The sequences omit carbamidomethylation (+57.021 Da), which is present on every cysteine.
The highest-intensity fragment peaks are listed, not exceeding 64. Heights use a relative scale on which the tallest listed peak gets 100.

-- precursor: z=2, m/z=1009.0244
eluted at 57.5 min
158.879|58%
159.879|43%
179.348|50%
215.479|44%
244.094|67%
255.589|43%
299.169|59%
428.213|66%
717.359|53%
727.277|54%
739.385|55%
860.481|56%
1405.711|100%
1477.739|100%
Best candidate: IANELASSLEEKVELDEK (60%); other (40%)
Measured neutral mass: 2016.034 Da
Assignments: 299.169 [b3] | 428.213 [b4] | 860.481 [y7] | 1405.711 [y12]

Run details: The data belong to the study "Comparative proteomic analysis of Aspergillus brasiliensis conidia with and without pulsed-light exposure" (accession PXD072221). The sample comes from Aspergillus brasiliensis CBS 101740. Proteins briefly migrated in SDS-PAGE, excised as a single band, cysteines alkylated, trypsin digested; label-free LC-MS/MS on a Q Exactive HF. Experimental condition: strain: CBS 101740; material: conidia; treatment: untreated control; dose: 0 J/cm2. The enzyme used for digestion was trypsin. Measured on Q Exactive HF.